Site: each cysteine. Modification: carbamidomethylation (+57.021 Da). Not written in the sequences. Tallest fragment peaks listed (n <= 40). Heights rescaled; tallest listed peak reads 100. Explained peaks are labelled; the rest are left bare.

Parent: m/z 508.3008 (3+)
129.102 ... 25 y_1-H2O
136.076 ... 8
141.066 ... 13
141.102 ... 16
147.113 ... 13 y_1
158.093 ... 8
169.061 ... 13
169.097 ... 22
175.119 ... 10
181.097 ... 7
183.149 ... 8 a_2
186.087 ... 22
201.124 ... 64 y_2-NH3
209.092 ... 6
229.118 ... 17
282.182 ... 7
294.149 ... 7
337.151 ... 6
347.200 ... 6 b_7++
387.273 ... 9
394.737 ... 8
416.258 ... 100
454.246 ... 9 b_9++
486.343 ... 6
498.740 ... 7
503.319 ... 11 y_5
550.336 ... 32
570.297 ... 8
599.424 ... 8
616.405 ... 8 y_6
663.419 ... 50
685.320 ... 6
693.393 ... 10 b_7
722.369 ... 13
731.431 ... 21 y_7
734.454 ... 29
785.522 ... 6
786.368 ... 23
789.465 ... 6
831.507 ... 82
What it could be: {"PLKPAGEVDLTALAK": 0.90}
PTMs: none; Monoisotopic mass: 1521.8766 Da; Precursor mass error: +2.6 ppm; Share of listed intensity explained: 24%; Bond coverage: 5 of 14; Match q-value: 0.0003; Residues the ladder does not order: P1-E7, T11-A14

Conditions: The sample was obtained from Homo sapiens. The sample: material: cell lysate affinity pull-down. Enzyme: trypsin. Instrument: Q Exactive Plus; fragmentation: HCD.